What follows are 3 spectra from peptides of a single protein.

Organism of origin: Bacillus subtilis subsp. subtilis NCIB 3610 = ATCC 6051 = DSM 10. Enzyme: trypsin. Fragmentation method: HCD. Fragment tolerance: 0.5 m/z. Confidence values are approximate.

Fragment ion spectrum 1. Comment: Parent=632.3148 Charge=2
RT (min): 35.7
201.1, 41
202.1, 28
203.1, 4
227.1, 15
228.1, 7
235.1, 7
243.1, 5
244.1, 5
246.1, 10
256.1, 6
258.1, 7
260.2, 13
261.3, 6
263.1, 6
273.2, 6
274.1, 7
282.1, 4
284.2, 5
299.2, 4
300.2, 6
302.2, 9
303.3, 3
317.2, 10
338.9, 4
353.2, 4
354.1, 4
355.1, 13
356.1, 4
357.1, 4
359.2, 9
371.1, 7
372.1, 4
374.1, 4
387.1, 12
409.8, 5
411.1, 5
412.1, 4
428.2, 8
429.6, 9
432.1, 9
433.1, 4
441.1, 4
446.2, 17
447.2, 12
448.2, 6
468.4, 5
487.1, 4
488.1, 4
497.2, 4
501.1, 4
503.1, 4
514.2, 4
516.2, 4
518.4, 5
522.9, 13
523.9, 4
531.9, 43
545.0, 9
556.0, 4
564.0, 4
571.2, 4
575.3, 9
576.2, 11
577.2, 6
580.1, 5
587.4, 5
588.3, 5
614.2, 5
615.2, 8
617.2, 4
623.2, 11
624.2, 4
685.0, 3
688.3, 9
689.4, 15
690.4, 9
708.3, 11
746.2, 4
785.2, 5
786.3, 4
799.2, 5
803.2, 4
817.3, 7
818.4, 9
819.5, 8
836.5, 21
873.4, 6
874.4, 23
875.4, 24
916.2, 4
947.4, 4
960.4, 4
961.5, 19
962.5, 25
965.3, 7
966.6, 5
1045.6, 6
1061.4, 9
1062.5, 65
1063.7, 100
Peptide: SNPEQYLDAVK [secure, 99%]
Peak annotations: 1062.5: y9; 531.9: y9++; 202.1: b2; 836.5: y7; 522.9: y9-H2O++; 708.3: y6; 623.2: precursor-H2O++; 246.1: y2; 317.2: y3; 432.1: y4; 818.4: y7-H2O; 428.2: b4; 300.2: y3-NH3; 411.1: b4-NH3; 282.1: b3-NH3; 947.4: b8

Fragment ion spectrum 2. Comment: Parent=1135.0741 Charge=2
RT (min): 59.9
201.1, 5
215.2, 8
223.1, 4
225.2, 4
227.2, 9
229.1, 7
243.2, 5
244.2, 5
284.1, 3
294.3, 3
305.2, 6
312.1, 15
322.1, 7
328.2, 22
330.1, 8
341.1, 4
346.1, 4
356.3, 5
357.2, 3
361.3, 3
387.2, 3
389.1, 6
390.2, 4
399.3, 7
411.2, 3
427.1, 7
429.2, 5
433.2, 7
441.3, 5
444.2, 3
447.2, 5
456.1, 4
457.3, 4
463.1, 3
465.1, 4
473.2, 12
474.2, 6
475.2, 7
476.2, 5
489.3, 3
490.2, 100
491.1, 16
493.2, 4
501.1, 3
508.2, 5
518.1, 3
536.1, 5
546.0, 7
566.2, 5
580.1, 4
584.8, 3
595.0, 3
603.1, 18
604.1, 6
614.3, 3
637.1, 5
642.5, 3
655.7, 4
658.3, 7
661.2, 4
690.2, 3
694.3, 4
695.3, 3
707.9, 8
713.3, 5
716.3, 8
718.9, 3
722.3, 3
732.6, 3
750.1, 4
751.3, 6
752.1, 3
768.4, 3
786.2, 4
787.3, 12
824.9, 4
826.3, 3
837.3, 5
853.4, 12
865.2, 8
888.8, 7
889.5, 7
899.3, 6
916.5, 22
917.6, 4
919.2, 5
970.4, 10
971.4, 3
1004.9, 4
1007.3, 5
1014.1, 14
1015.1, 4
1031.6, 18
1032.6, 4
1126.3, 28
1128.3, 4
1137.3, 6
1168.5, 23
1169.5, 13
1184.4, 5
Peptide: ELSYAGFSVFHDEALIPAFR [secure, 99%]
Peak annotations: 490.2: y4; 1126.3: precursor-H2O++; 1168.5: y10; 916.5: y8; 603.1: b6-H2O or y5; 1031.6: y9; 491.1: y4 iso1; 312.1: b3-H2O; 1014.1: y18++; 1169.5: y10 iso1; 853.4: y15++; 787.3: y7; 473.2: y4-NH3; 970.4: y17++; 330.1: b3; 215.2: a2; 716.3: y6; 475.2: b4-H2O; 322.1: y2; 837.3: b8-H2O; 243.2: b2; 917.6: y8 iso1; 465.1: a4; 1032.6: y9 iso1; 493.2: b4; 768.4: b7

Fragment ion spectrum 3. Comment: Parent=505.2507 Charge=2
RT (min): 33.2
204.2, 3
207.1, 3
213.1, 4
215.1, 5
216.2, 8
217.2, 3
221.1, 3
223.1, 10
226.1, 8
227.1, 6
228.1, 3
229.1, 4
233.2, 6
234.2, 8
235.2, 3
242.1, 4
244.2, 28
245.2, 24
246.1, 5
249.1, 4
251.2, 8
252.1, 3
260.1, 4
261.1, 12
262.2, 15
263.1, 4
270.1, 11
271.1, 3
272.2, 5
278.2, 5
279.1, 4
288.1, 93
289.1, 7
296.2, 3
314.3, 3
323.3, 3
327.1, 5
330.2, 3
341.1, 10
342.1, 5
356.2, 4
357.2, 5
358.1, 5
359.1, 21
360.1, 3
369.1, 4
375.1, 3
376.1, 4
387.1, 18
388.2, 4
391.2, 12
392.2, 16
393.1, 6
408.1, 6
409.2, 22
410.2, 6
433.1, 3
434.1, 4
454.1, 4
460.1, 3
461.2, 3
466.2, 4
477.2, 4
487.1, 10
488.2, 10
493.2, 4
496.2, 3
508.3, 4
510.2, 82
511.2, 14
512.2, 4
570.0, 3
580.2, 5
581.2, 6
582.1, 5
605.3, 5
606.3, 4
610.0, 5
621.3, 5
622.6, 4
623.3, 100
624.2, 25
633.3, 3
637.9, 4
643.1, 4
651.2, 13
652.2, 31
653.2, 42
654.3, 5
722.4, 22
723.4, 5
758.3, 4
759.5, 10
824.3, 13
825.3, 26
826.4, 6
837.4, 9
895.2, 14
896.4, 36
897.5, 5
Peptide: DGDVITFSR [secure, 99%]
Peak annotations: 623.3: y5; 288.1: b3; 510.2: y4; 244.2: y2-H2O; 624.2: y5 iso1; 722.4: y6; 409.2: y3; 359.1: a4; 387.1: b4; 392.2: y3-NH3; 262.2: y2; 511.2: y4 iso1; 391.2: y3-H2O; 270.1: b3-H2O; 837.4: y7; 410.2: y3 iso1; 605.3: y5-H2O; 723.4: y6 iso1; 369.1: b4-H2O; 260.1: a3; 388.2: b4 iso1; 493.2: y4-NH3

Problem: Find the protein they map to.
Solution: Aspartokinase 3 (yclM, P94417).

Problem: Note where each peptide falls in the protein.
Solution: SNPEQYLDAVK (106-116), DGDVITFSR (188-196), ELSYAGFSVFHDEALIPAFR (248-267).

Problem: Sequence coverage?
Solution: They cover 40 of 454 residues (9%).